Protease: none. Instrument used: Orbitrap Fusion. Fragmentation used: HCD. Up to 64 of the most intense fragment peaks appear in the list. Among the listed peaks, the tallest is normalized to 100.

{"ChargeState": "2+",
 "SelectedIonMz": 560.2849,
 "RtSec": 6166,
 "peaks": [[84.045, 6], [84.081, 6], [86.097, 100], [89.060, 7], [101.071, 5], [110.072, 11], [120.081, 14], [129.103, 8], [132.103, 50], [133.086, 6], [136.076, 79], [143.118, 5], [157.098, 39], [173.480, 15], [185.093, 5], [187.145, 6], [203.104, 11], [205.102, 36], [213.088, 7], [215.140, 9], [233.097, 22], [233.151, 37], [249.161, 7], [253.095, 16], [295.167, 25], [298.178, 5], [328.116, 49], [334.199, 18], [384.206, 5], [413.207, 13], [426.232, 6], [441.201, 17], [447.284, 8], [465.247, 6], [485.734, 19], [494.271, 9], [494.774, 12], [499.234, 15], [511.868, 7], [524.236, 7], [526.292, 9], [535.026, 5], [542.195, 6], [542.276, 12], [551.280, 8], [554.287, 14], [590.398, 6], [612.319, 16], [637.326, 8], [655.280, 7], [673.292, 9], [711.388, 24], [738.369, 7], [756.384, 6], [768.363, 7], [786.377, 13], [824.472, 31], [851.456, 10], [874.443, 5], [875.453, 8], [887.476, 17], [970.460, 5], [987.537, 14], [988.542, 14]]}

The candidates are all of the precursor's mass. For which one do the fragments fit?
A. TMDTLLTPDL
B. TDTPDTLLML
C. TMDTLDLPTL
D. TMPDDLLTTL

D. The matched b and y ions number 3 for A, 1 for B, 4 for C and 8 for D.

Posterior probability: 99%
Fragment matches:
132.103	y1
233.151	y2
334.199	y3
447.284	y4
887.476	y8
233.097	b2
673.292	b6
786.377	b7
215.140	y2-H2O
542.195	b5-H2O
655.280	b6-H2O
768.363	b7-H2O
970.460	b9-H2O
205.102	a2
551.280	precursor-H2O^2+
328.116	int PDD
441.201	int PDDL
554.287	int PDDLL
86.097	Imm-L/I